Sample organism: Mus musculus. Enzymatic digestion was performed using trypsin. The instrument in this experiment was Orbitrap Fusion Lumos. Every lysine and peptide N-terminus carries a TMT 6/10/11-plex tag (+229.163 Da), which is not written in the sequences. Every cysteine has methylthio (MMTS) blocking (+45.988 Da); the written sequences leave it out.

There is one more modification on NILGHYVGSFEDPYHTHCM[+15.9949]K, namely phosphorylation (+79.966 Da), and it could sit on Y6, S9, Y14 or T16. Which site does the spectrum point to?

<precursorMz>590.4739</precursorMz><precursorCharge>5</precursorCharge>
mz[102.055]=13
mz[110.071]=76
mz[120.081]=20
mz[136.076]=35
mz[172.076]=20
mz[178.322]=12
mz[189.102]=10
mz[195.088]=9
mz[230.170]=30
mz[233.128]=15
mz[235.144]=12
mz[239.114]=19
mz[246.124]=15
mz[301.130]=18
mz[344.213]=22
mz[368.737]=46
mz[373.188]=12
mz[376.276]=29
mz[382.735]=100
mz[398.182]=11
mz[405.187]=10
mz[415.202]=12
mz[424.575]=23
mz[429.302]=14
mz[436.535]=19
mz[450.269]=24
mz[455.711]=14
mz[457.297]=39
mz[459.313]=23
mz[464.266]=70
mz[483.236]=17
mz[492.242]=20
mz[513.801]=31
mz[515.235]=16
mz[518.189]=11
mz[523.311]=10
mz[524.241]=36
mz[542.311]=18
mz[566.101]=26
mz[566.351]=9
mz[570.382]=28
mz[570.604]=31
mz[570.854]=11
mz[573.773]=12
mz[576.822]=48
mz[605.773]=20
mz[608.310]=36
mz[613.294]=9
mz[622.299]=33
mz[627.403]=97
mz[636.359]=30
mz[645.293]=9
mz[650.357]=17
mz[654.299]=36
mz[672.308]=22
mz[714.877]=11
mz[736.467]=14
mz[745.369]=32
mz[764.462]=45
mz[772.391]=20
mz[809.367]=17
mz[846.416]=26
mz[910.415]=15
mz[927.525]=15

ion(s): b6(2+) at 464.266, b7(2+) at 513.801 and b8(2+) at 542.311 | fits: S9 | does not fit: Y6. Take y8(3+) at 436.535, y7(2+) at 605.773 and y8(2+) at 654.299: this evidence fits S9 and not Y14. S9, not T16, is consistent with y6(2+) at 524.241, y7(2+) at 605.773 and y8(2+) at 654.299. Result: site S9, NILGHYVGS[+79.9663]FEDPYHTHCM[+15.9949]K.

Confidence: near certain, 99%
Fragment matches: 376.276 (y1), 523.311 (y2), 672.308 (y3), 809.367 (y4), 405.187 (y4(2+)), 910.415 (y5), 455.711 (y5(2+)), 524.241 (y6(2+)), 605.773 (y7(2+)), 654.299 (y8(2+)), 436.535 (y8(3+)), 344.213 (b1), 457.297 (b2), 570.382 (b3), 627.403 (b4), 764.462 (b5), 382.735 (b5(2+)), 927.525 (b6), 464.266 (b6(2+)), 513.801 (b7(2+)), 542.311 (b8(2+)), 459.313 (y2-CH4SO), 608.310 (y3-CH4SO), 745.369 (y4-CH4SO), 373.188 (y4-CH4SO(2+)), 846.416 (y5-CH4SO), 492.242 (y6-CH4SO(2+)), 515.235 (y6-H2O(2+)), 573.773 (y7-CH4SO(2+)), 622.299 (y8-CH4SO(2+)), 645.293 (y8-H2O(2+)), 576.822 (b9-H3PO4(2+)), 650.357 (b10-H3PO4(2+)), 714.877 (b11-H3PO4(2+)), 772.391 (b12-H3PO4(2+)), 429.302 (a2), 736.467 (a5), 195.088 (int. GH), 239.114 (int. HT), 301.130 (int. HY), 398.182 (int. PYH), 102.055 (Imm-E), 110.071 (Imm-H), 120.081 (Imm-F), 136.076 (Imm-Y), 230.170 (whole tag)